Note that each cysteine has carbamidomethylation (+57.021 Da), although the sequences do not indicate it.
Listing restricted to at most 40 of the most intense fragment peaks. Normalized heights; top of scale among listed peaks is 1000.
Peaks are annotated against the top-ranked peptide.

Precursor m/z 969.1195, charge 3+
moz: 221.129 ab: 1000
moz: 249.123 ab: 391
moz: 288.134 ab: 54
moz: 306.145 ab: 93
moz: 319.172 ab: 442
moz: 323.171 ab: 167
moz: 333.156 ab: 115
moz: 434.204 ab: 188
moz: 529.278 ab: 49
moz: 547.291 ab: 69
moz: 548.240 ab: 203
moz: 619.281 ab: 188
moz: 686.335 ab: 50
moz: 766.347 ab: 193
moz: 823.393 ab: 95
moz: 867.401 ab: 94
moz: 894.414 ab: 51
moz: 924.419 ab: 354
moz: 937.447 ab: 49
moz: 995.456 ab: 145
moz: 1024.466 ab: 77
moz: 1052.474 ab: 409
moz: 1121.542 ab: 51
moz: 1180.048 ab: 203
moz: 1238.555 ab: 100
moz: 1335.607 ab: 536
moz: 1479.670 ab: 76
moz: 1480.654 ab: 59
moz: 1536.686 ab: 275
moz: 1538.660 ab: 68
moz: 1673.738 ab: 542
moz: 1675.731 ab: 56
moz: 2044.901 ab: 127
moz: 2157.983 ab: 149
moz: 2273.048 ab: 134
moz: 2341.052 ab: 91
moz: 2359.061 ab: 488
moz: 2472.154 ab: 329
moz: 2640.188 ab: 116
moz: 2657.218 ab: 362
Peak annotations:
- y3, 319.172
- y6, 548.240
- y7, 619.281
- y8, 766.347
- y9, 867.401
- y10, 924.419
- y11, 995.456
- y12, 1052.474
- y13, 1238.555
- y14, 1335.607
- y16, 1479.670
- y17, 1536.686
- y18, 1673.738
- y21, 2044.901
- y22, 2157.983
- y24, 2359.061
- y24^2, 1180.048
- y27, 2657.218
- b2, 249.123
- b3, 306.145
- b4, 434.204
- b5, 547.291
- b25, 2472.154
- y27-17, 2640.188
- b3-18, 288.134
- b5-18, 529.278
- a2, 221.129
- FGQ internal, 333.156
Proposed peptides:
#1 TFGQLSNLEEIHGGSPWGAGTFAGGDGSR, 99%
Molecular formula: C126H185N37O43 | Calculated monoisotopic mass: 2904.3427 Da | Matched intensity: 88% | Cleavages seen: 20 of 28 | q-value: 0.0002 | Taxon: Verticillium dahliae | Order not fixed by the main ion series: T1-F2, S6-N7, E9-I11, G14-S15, G27-R29

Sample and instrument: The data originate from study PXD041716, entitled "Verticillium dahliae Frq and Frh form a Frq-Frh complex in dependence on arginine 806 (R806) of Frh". Taxonomy: Verticillium dahliae JR2. Sample conditions: strain: JR2; material: mycelium; medium: simulated xylem medium; time: 2 days; extract: GFP pull-down eluate. The digest was prepared with trypsin. Tandem mass spectra were obtained on Q Exactive HF. Where isotope peaks gave a fragment's charge, it was converted to its singly charged m/z.